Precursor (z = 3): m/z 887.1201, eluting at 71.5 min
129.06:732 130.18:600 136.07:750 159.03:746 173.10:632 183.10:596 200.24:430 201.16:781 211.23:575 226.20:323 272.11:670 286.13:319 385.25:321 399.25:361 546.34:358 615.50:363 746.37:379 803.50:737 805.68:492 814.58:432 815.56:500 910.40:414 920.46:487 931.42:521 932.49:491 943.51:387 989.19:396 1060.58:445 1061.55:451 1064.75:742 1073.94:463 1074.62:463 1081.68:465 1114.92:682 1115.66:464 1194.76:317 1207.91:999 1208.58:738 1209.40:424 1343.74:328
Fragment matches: {"b2": 201.16, "y7": 803.50, "b3": 272.11, "a2": 173.10, "b2-H2O": 183.10, "y8": 931.42, "y18++": 1081.68, "y9": 1060.58, "y3++": 200.24, "y6": 746.37, "y3": 399.25, "y4": 546.34, "b4": 385.25, "y20++": 1194.76}
Suggested sequence: EAALLNLKDNQELFEQGLSFSHR [0.99]
PTMs: none; Elemental formula: C117H183N33O38; Monoisotopic mass: 2658.3402 Da; Precursor mass error: -0.6 ppm; Explained intensity: 34%; Bond coverage: 10 of 22; Protein: Large ribosomal subunit protein mL44 (Mrpl44, Q9CY73); Protein positions: 113-135; Precursor neutral mass: 2658.338 Da; Residues whose order the peaks leave open: E1-A2, N6-F14, L18-S19, S21-R23

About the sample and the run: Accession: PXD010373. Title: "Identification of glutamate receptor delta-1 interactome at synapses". This one is from Mus musculus. Sample details: strain: Swiss; material: brain synaptic membrane fraction; time: postnatal day 15; extract: immunoprecipitation, on-bead tryptic digest. For digestion, trypsin was used. For these measurements the instrument was Orbitrap Fusion Lumos and fragmentation was done by HCD. Low-resolution MS/MS; allow 0.5 m/z on fragment masses.